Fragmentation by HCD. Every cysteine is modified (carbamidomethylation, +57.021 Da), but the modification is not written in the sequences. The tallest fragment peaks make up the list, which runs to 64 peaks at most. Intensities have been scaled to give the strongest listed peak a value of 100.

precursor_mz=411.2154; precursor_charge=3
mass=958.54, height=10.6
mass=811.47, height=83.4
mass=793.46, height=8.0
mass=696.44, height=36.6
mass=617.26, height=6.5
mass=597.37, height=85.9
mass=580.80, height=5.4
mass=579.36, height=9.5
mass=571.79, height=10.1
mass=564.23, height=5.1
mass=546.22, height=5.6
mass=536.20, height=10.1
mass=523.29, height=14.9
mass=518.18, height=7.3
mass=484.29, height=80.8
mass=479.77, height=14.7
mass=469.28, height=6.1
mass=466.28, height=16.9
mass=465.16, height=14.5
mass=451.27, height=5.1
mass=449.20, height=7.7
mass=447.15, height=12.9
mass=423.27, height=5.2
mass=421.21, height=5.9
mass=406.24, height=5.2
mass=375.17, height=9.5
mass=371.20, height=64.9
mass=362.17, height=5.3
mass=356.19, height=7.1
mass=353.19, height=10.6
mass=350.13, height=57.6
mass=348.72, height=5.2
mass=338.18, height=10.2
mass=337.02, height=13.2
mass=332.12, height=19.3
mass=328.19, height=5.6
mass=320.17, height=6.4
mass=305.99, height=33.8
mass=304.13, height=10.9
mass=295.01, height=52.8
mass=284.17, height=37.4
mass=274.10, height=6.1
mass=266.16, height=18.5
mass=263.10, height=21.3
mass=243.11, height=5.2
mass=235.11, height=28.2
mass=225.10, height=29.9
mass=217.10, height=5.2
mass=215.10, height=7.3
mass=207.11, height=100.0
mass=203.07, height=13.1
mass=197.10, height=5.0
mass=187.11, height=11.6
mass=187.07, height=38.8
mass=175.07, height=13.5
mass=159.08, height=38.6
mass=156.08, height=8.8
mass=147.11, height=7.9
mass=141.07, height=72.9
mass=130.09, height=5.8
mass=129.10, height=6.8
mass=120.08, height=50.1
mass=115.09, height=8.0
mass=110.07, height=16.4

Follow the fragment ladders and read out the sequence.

The precursor ion at m/z 411.2154 carries charge 3+, so its neutral mass is 1230.624 Da.

y series, reading in from the C-terminus, initial value water plus a proton (19.018):
y1 147.11: +128.09 = K
y2 284.17: +137.06 = H
y3 371.20: +87.03 = S
y4 484.29: +113.09 = L/I
y5 597.37: +113.08 = L/I
y6 696.44: +99.07 = V
y7 811.47: +115.03 = D
y8 958.54: +147.07 = F
Last y ion to whole peptide (MH+): 273.09 = a gap that fits S + W (order open)

b series, reading in from the N-terminus, initial value a proton (1.007):
b ion 187.07: +186.06 = a gap that fits W, or A + D, or E + G (order open)
b ion 274.10: +87.03 = S
b ion 536.20: +262.10 = a gap that fits D + F, or M + M (order open)

Together the steps give [gap 186.06]SFDVLLSHK, with each open stretch written as its mass. L = Leu or Ile.

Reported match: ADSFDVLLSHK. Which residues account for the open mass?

AD weighs 186.064, for the gap of 186.06.
Its calculated mass is 1230.624 Da, and the precursor gives 1230.624.

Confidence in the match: confident
Peaks accounted for:
207.11,int SF-CO
597.37,y5
811.47,y7
484.29,y4
371.20,y3
350.13,int DSF
120.08,F immonium
187.07,b2
159.08,a2
284.17,y2
696.44,y6
225.10,int SH
235.11,int SF
263.10,int FD
332.12,int DSF-H2O
266.16,y2-H2O
466.28,y4-H2O
110.07,H immonium
523.29,y9²⁺
479.77,y8²⁺
465.16,int DSFD
175.07,int DS-CO
203.07,int DS
187.11,int DV-CO
353.19,y3-H2O
958.54,y8
338.18,int LSH
571.79,y10-H2O²⁺
536.20,b5
579.36,y5-H2O
793.46,y7-H2O
147.11,y1
449.20,int SFDV
215.10,int DV
129.10,y1-H2O
617.26,b6-H2O
320.17,int LSH-H2O
274.10,b3
130.09,y1-NH3
328.19,int DVL
580.80,y10²⁺
362.17,int FDV
348.72,y6²⁺
406.24,y7²⁺
217.10,int SF-H2O
451.27,int LLSH
197.10,int SH-CO